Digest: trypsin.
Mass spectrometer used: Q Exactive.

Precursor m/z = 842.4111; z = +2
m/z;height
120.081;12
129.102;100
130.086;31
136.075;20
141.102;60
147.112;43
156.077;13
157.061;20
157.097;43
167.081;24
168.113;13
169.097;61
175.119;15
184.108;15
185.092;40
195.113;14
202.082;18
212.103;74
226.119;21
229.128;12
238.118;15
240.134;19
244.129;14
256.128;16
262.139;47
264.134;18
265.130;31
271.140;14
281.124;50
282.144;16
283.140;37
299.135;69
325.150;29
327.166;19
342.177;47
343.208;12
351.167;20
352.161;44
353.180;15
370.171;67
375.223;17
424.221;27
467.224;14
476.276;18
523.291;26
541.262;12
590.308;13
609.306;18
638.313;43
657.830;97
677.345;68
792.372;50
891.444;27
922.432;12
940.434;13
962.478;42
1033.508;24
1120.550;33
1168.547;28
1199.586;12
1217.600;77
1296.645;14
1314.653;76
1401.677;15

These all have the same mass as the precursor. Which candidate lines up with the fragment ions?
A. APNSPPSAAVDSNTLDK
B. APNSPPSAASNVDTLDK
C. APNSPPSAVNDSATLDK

APNSPPSAAVDSNTLDK, candidate A.

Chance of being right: 0.99
Ions assigned: y1-18 129.102; y13^2+ 657.830; y12 1217.600; y13 1314.653; internal-PN 212.103; internal-PNS 299.135; y6 677.345; b4 370.171; b2 169.097; a2 141.102; y7 792.372; internal-PNS-18 281.124; y2 262.139; a4 342.177; b4-18 352.161; y1 147.112; internal-SP-28 157.097; y9 962.478; internal-SP 185.092; b3 283.140; y11 1120.550; b3-18 265.130; y1-17 130.086; internal-PPSAA 424.221; y8 891.444; internal-SP-18 167.081; y10 1033.508; internal-PSAA 327.166; internal-SPP-18 264.134; internal-NS 202.082; y12^2+ 609.306; y3 375.223; internal-PSA 256.128; internal-SPP 282.144; internal-PN-28 184.108; internal-PSA-18 238.118; y14 1401.677; internal-PPSA 353.180; y13-18 1296.645; y2-18 244.129; internal-PP 195.113; b5 467.224; y5 590.308; y12-18 1199.586; internal-PSAAVD 541.262